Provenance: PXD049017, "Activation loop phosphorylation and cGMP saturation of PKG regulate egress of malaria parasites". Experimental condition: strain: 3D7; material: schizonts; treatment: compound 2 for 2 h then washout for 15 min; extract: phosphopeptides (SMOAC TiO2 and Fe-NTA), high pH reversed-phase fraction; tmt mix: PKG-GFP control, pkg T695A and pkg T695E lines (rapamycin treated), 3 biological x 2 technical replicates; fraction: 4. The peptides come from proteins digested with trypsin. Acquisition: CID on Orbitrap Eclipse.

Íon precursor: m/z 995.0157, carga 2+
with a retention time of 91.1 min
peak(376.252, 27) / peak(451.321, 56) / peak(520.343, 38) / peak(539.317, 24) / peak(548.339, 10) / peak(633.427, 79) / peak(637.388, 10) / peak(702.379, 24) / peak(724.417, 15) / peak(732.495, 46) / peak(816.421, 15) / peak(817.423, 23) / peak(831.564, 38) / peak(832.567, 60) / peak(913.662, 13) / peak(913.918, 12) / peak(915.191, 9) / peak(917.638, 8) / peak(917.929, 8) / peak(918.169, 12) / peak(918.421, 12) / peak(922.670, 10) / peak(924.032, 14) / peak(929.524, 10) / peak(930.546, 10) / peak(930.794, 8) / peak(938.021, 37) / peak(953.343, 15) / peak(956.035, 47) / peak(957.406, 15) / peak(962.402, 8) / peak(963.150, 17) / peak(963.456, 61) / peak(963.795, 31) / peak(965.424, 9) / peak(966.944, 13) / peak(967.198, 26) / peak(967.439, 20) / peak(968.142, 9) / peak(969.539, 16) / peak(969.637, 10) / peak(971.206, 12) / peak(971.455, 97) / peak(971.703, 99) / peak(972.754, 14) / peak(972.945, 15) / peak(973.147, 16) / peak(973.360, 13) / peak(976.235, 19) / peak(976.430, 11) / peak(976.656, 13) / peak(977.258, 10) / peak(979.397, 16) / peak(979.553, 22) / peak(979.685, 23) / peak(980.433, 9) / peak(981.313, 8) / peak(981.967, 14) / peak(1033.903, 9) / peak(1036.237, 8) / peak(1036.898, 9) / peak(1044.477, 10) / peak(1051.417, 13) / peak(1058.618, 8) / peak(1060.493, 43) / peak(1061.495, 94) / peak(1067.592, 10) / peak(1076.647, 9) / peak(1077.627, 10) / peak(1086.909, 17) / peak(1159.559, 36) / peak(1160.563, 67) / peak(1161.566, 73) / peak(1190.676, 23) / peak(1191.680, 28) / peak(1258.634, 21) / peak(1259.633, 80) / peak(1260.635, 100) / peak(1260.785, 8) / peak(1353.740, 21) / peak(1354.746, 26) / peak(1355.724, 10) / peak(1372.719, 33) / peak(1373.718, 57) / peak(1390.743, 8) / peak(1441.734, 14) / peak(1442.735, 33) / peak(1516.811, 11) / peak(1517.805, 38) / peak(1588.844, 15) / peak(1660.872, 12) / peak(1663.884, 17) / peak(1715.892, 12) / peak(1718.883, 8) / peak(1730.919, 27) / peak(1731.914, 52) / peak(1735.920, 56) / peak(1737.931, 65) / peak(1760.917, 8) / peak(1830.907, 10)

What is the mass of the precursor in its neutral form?
M = (m/z − 1.00728) × 2 = 1988.017 Da.

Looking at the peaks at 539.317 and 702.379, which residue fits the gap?
The residue matching the gap of 163.062 is tyrosine (Y), residue mass 163.063.

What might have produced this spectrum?
1) (+304.21)-AYYNEDVVLS(+79.97)K(+304.21) (near certain, 99%)

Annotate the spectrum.
376.25 b_1 | 451.32 y_1 | 520.34 y_2-H3PO4 | 539.32 b_2 | 633.43 y_3-H3PO4 | 702.38 b_3 | 732.50 y_4-H3PO4 | 816.42 b_4 | 831.56 y_5-H3PO4 | 1060.49 b_6 | 1159.56 b_7 | 1258.63 b_8

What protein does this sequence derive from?
Vacuolar iron transporter (VIT, Q8I5I0), residues 12 to 22.

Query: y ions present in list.
y1.

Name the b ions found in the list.
b1, b2, b3, b4, b6, b7 and b8.